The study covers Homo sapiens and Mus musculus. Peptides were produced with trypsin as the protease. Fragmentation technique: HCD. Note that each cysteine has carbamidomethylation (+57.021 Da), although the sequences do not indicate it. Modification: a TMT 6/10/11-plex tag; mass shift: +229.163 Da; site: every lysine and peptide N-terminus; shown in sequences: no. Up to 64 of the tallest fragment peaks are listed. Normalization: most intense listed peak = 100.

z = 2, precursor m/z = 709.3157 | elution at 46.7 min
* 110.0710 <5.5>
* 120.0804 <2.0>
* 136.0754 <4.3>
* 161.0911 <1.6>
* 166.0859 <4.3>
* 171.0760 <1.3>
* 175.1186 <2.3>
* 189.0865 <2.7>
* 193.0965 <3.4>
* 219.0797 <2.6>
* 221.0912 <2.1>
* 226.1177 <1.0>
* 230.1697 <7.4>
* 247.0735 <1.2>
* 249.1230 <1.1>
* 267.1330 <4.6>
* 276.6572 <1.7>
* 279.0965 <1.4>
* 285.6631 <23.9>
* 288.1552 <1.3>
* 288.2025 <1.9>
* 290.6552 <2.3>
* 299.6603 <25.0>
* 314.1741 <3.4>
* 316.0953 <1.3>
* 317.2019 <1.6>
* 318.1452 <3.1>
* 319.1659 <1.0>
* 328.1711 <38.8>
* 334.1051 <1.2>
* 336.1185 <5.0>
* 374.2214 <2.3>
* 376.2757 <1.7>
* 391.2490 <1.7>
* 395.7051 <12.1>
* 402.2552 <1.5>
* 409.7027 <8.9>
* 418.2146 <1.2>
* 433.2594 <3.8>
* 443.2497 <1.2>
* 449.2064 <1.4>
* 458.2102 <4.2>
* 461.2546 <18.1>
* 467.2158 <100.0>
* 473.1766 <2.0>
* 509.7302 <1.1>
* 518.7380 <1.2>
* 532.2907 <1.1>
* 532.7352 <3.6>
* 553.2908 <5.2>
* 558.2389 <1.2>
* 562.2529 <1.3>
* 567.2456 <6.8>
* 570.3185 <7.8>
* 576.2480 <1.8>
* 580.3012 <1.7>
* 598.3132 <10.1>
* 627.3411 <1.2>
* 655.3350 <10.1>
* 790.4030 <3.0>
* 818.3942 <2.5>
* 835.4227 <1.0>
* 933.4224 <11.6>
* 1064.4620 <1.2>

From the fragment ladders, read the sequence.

Neutral precursor mass: 1416.617 Da, from m/z 709.3157 at charge 2+.

b ladder, starting at 1.007 for a proton, read from the N-terminus:
b1 317.2019: +316.1946 = S with the terminal +229.16
b2 374.2214: +57.0195 = G
b3 461.2546: +87.0332 = S
b4 598.3132: +137.0586 = H
b5 655.3350: +57.0218 = G
b6 818.3942: +163.0592 = Y
b7 933.4224: +115.0282 = D
b8 1064.4620: +131.0396 = M
From the last b ion to the whole peptide (MH+, less water): 335.15 = an unread stretch

From these steps alone: SGSHGYDM[335.15].

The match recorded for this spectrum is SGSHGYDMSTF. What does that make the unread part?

335.15 = STF (calculated 335.148)
Whole peptide: calculated 1416.618 Da, measured 1416.617.

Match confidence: confident
Labelled peaks: 110.0710 [imm. H], 120.0804 [imm. F], 136.0754 [imm. Y], 161.0911 [internal ST-CO], 166.0859 [y1+], 171.0760 [internal ST-H2O], 189.0865 [internal ST], 193.0965 [internal GY-CO], 219.0797 [internal MS], 221.0912 [internal GY], 230.1697 [cleaved tag], 247.0735 [internal DM], 249.1230 [y2-H2O+], 267.1330 [y2+], 279.0965 [internal YD], 316.0953 [internal DMS-H2O], 317.2019 [b1+], 319.1659 [b5-H2O++], 328.1711 [b5++], 334.1051 [internal DMS], 336.1185 [internal GYD], 374.2214 [b2+], 409.7027 [b6++], 433.2594 [a3+], 458.2102 [b7-H2O++], 461.2546 [b3+], 467.2158 [b7++], 473.1766 [internal HGYD], 532.7352 [b8++], 567.2456 [b9-H2O++], 570.3185 [a4+], 576.2480 [b9++], 580.3012 [b4-H2O+], 598.3132 [b4+], 627.3411 [a5+], 655.3350 [b5+], 790.4030 [a6+], 818.3942 [b6+], 933.4224 [b7+], 1064.4620 [b8+]